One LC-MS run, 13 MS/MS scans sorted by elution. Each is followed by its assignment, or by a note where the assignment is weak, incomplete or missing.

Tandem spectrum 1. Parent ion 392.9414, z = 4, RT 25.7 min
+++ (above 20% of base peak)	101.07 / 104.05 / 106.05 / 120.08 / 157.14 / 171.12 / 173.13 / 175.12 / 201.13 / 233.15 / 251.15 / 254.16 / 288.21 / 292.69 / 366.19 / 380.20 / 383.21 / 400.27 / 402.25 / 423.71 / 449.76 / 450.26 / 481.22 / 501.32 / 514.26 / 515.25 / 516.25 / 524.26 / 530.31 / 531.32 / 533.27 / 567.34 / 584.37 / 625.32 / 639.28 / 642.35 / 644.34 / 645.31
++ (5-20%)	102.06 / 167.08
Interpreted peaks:
175.12	y1
380.20	b3
501.32	y4
400.27	y3
251.15	b2
366.19	y6(2+)
481.22	y8(2+)
423.71	y7(2+)
102.06	immonium E
Peptide matches:
1. IHEIDDDDDTPKR | 99%

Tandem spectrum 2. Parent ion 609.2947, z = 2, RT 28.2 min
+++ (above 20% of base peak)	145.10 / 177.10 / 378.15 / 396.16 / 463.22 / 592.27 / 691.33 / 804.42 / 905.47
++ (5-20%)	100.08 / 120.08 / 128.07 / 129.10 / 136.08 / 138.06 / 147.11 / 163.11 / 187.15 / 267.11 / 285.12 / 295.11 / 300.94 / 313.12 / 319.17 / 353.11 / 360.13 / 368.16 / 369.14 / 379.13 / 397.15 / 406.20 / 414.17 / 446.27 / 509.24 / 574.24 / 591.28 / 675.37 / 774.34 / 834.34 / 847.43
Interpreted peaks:
691.33	y7
396.16	b4-H2O
804.42	y8
592.27	y6
463.22	y5
905.47	y9
295.11	b3-H2O
509.24	b5-H2O
129.10	y1-H2O
414.17	b4
313.12	b3
285.12	a3
319.17	y3
406.20	y4
147.11	y1
Peptide matches:
1. D[Dehydrated]NTTIVEGSGDK | 45%
2. DNT[Dehydrated]TIVEGSGDK | 45%
Positional isomers that this scan does not fully resolve.

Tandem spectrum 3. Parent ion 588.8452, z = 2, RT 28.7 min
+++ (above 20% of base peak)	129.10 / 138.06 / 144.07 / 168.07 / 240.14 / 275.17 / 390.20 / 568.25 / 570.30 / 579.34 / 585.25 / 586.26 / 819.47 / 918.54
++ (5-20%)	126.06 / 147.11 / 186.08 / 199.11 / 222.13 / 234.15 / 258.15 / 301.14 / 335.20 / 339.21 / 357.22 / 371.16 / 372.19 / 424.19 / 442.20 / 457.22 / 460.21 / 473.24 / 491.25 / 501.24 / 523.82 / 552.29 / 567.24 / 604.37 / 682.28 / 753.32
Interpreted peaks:
129.10	y1-H2O
240.14	b2-H2O
819.47	y8
918.54	y9
579.34	p-H2O(2+)
357.22	b3
147.11	y1
335.20	y3
604.37	y6
339.21	b3-H2O
234.15	y2
523.82	y10(2+)
258.15	b2
Peptide matches:
1. EKVSQLGVTSK isolated at M+1 | 99%

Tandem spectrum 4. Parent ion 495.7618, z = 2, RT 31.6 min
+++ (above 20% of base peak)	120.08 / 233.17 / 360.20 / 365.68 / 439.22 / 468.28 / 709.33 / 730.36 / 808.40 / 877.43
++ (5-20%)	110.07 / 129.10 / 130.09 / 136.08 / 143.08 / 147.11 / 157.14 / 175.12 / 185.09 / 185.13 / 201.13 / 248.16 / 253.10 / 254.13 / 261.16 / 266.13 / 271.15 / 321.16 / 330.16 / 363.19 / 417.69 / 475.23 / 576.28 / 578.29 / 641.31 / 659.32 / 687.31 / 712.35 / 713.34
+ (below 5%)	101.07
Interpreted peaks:
730.36	y7
233.17	a2
120.08	immonium F
877.43	y8
365.68	y7(2+)
439.22	y8(2+)
360.20	y3
261.16	b2
475.23	y4
712.35	y7-H2O
175.12	y1
321.16	y6-H2O(2+)
641.31	y6-H2O
271.15	y2-H2O
576.28	y5
330.16	y6(2+)
659.32	y6
185.09	internal T[Dehydrated]T
Peptide matches:
1. IFAT[Dehydrated]TDANR | 85%

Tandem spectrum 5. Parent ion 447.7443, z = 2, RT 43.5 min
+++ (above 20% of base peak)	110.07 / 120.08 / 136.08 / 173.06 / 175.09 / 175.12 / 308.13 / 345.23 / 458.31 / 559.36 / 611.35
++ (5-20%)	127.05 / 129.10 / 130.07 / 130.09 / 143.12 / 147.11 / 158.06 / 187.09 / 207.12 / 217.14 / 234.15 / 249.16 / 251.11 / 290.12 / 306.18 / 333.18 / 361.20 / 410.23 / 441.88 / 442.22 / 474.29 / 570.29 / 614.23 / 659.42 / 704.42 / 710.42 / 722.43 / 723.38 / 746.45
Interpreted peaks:
559.36	y5
136.08	immonium Y
458.31	y4
345.23	y3
308.13	a3
175.12	y1
173.06	b2
722.43	y6
410.23	y7-H2O(2+)
704.42	y6-H2O
Peptide matches:
1. GN[Deamidated]YTLGIR | 95%

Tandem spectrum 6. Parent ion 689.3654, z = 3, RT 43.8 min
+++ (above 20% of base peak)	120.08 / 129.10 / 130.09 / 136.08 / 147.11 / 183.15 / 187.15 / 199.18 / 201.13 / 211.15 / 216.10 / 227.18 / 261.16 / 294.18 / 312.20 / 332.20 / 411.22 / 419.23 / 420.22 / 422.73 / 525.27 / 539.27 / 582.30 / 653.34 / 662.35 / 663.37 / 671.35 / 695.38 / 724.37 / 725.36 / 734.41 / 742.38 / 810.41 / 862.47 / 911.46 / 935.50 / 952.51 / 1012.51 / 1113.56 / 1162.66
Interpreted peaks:
911.46	y8
742.38	b7
1113.56	y10
1012.51	y9
129.10	y1-H2O
420.22	b8(2+)
582.30	y5
810.41	y7
419.23	y4
725.36	b7-NH3
183.15	internal PL-CO
671.35	b6
411.22	b8-H2O(2+)
724.37	b7-H2O
695.38	y6
211.15	internal PL
136.08	immonium Y
294.18	internal PLT-H2O
653.34	y12-H2O(2+)
147.11	y1
261.16	y2
332.20	y3
525.27	b5-NH3
312.20	internal PLT
130.09	y1-NH3
935.50	b9-NH3
952.51	b9
662.35	y12(2+)
Peptide matches:
1. QGKLDEAPLTTTDLYSANK isolated at M+1 | 99%

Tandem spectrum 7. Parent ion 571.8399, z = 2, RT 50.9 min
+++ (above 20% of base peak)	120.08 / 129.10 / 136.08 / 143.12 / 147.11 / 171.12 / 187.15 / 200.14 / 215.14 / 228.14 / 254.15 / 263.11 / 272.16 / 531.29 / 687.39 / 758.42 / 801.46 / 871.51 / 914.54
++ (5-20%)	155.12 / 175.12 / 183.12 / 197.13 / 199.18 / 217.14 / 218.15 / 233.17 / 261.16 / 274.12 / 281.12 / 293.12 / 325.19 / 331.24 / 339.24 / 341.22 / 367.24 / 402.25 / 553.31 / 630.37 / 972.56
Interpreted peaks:
758.42	y7
687.39	y6
200.14	internal LN-CO
254.15	b3-H2O
272.16	b3
215.14	internal LT
228.14	internal LN
187.15	internal LT-CO
143.12	a2
171.12	b2
871.51	y8
531.29	y4
367.24	b4-H2O
402.25	y3
197.13	internal LT-H2O
972.56	y9
341.22	internal LAGV
630.37	y5
175.12	y1
Peptide matches:
1. GLTLAGVELNR | 99%

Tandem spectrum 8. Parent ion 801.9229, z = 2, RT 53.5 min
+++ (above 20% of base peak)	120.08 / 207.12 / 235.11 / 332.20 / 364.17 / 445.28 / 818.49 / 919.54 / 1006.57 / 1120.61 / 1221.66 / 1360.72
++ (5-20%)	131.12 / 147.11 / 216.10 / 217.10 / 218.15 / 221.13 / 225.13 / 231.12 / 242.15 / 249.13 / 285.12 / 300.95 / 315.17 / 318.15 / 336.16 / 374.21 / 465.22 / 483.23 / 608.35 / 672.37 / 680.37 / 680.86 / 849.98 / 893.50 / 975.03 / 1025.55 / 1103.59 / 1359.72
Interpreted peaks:
120.08	immonium F
818.49	y7
332.20	y3
919.54	y8
1120.61	y10
445.28	y4
235.11	b2
1006.57	y9
207.12	a2
364.17	b3-H2O
1221.66	y11
608.35	y5
217.10	b2-H2O
249.13	internal FT
374.21	internal PLY
221.13	internal FT-CO
218.15	y2
465.22	b4-H2O
147.11	y1
483.23	b4
318.15	internal SFT-H2O
336.16	internal SFT
1103.59	y10-NH3
216.10	internal TN
315.17	y3-NH3
231.12	internal FT-H2O
Peptide matches:
1. FSFTNSTPLYINAK | 99%

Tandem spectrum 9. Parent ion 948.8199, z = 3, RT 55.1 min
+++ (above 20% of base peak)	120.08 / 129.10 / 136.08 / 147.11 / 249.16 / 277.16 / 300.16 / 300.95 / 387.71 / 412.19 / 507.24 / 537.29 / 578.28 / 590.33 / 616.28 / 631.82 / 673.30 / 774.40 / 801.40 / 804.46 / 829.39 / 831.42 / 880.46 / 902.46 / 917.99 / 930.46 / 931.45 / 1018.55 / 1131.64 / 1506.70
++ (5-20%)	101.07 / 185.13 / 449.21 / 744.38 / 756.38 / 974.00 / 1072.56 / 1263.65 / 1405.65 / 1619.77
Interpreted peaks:
136.08	immonium Y
129.10	y1-H2O
804.46	y8
1018.55	y10
917.99	y18(2+)
1131.64	y11
147.11	y1
590.33	y6
101.07	immonium Q
Peptide matches:
1. AYQTTQSQTPLGTN[Deamidated]GYLDVTLADGTVK isolated at M+1 | 60%

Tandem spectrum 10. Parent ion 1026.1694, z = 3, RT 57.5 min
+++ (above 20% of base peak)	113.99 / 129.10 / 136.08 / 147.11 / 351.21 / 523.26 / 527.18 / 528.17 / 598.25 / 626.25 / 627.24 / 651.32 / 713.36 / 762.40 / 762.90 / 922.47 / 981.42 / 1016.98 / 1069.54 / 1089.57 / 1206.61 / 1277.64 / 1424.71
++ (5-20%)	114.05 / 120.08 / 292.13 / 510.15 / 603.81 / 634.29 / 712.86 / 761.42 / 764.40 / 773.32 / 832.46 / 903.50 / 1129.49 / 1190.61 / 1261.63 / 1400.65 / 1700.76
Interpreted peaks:
136.08	immonium Y
1424.71	y14
1089.57	y11
713.36	y14(2+) M+1
712.86	y14(2+)
832.46	y8
120.08	immonium F
903.50	y9
761.42	y7
1190.61	y12
Peptide matches:
1. IPHFYYNYYVYQYATGEAAATTLAER isolated at M+1 | 80%
2. IPHFYYN[Deamidated]YYVYQYATGEAAATTLAER | 5%
The extra dalton could be deamidation or an isotope peak.

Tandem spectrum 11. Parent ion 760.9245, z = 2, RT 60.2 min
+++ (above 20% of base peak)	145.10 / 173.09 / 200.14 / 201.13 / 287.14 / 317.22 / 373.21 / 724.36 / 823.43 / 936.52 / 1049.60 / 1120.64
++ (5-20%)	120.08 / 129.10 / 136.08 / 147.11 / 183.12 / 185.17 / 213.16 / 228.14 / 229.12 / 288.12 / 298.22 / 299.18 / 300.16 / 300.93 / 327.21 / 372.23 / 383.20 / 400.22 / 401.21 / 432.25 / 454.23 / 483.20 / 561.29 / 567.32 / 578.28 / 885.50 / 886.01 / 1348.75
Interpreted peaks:
1120.64	y10
201.13	internal N[Deamidated]I-CO
936.52	y8
823.43	y7
1049.60	y9
724.36	y6
145.10	a2
173.09	b2
373.21	a4
317.22	y3
561.29	y5
1348.75	y12
136.08	immonium Y
454.23	b5-H2O
300.16	internal AN[Deamidated]I
432.25	y4
147.11	y1
229.12	internal N[Deamidated]I
383.20	b4-H2O
288.12	b3
129.10	y1-H2O
567.32	b6-H2O
213.16	internal LV
185.17	internal LV-CO
298.22	internal IAL
401.21	b4
Peptide matches:
1. TAN[Deamidated]IALLVYEDGIK | 95%

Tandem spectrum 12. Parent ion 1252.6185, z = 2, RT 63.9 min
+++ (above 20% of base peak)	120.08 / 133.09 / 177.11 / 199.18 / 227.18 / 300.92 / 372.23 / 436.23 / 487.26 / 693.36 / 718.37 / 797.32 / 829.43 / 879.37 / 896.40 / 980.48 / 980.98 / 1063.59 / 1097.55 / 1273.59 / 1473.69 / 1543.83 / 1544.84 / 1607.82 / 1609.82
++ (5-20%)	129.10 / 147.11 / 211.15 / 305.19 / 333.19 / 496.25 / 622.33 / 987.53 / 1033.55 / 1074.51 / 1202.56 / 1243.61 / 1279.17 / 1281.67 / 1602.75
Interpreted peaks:
1607.82	y16
879.37	b8-NH3
1097.55	y11
896.40	b8
120.08	immonium F
797.32	b7
436.23	y4
693.36	y7
1033.55	y11-CH4SO
147.11	y1
1243.61	p-NH3(2+)
305.19	y3
1281.67	y13
129.10	y1-H2O
622.33	y6
Peptide matches:
1. FFDNSADVPTQAISM[Oxidation]GIASVMSAK isolated at M+1 | 90%

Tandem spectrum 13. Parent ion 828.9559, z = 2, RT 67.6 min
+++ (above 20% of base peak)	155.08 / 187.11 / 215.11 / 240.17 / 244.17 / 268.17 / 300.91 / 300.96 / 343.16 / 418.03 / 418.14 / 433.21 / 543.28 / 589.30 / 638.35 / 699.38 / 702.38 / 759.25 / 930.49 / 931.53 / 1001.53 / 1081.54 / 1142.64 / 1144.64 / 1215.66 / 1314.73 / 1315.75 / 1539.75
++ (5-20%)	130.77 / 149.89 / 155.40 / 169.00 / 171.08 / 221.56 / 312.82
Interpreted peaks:
343.16	b3
1001.53	y9
1215.66	y11
589.30	y5
702.38	y6
930.49	y8
638.35	b6-H2O
187.11	a2
1314.73	y12
215.11	b2
433.21	y3
543.28	b5
Peptide matches:
1. N[Deamidated]VQVTLAEVLGVEER | 98%

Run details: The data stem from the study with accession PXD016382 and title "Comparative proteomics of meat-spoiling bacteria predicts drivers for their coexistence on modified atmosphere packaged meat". Proteins were cut into peptides with trypsin. Instrument = Q Exactive HF-X; fragmentation = HCD.